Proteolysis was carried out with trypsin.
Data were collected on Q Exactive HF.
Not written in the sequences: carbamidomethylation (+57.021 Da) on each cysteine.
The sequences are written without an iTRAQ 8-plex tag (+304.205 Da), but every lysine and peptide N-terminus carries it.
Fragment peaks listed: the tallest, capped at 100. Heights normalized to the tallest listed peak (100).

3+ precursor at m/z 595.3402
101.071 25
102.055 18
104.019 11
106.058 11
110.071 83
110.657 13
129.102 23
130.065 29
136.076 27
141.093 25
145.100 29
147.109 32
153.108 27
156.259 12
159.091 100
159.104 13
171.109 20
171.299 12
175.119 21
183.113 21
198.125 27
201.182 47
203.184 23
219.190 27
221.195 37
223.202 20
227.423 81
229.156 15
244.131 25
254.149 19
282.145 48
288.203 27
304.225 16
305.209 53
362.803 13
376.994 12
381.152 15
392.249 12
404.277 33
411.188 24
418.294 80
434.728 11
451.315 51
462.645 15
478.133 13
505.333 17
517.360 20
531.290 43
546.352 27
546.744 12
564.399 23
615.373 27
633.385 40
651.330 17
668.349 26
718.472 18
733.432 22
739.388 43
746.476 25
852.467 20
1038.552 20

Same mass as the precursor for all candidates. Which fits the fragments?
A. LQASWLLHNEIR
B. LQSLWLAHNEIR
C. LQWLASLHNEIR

Which one? B, LQSLWLAHNEIR. Matched b and y fragment ions: 6 for A, 11 for B and 7 for C.

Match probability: 0.99
Ions assigned:
imm. Q: 101.071
imm. E: 102.055
imm. H: 110.071
imm. W: 159.091
y1: 175.119
y2: 288.203
internal-HNE: 381.152
b1: 418.294
y4: 531.290
b2: 546.352
b3-18: 615.373
b3: 633.385
y5-17: 651.330
y5: 668.349
a4: 718.472
y6: 739.388
b4: 746.476
y7: 852.467
y8: 1038.552